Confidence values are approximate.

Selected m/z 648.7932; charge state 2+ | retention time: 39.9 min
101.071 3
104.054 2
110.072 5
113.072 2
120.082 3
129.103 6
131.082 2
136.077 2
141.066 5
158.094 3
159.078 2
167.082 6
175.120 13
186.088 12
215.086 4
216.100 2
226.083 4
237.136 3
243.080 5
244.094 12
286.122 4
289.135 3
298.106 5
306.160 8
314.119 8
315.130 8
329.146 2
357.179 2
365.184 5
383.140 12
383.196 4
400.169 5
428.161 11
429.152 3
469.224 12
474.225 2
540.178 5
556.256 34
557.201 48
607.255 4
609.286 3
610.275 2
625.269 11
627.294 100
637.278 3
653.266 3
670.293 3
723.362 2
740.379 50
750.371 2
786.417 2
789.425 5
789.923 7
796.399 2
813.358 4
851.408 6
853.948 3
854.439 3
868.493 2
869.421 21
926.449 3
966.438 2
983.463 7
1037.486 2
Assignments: y1+ +R (175.120); y2+ +M (306.160); y3+ +Y (469.224); y4+ +S (556.256); y5+ +A (627.294); y6+ +I (740.379); y7+ +E (869.421); y8+ +N (983.463); b2+ +[Gln->pyro-Glu]-QM (243.080); b3+ +A (314.119); b4+ +N (428.161); b5+ +E (557.201); b6+ +I (670.293); y1-NH3+ (158.094); y2-NH3+ (289.135); y5-H2O+ (609.286); y7-H2O+ (851.408); y8-NH3+ (966.438); b5-NH3+ (540.178); b6-NH3+ (653.266); a2+ (215.086); a3+ (286.122); a4+ (400.169); internal-AS-CO (131.082); internal-AS-H2O (141.066); internal-AS (159.078); internal-AN (186.088); internal-NE-CO (216.100); internal-NE-H2O (226.083); internal-NE (244.094); internal-ANE (315.130); internal-NEI (357.179); immonium Q (101.071); immonium M (104.054); immonium Y (136.077)
Rank 1: [Gln->pyro-Glu]-QMANEIASYMR (0.99)
Mods: cyclisation to pyroglutamate on the N-terminus; Molecular formula: C54H85N15O18S2; Theoretical neutral mass: 1295.5638 Da; Matched intensity: 78%; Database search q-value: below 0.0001; Protein: Fructose-1,6-bisphosphate aldolase/phosphatase (fbp, A0A1M6EZI1); Location: 319-329; Measured neutral mass: 1295.572 Da

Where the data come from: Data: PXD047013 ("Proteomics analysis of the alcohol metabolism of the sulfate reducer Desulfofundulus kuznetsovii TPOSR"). The origin of the sample is Desulfofundulus sp. TPOSR. Experimental condition: strain: TPOSR (DSM 110707); genome: GCF_011393055.1; material: cells; treatment: lactate (20 mM) as electron donor; time: mid-exponential phase. Peptides were generated by digestion with trypsin. Instrument: Orbitrap Exploris 480, HCD.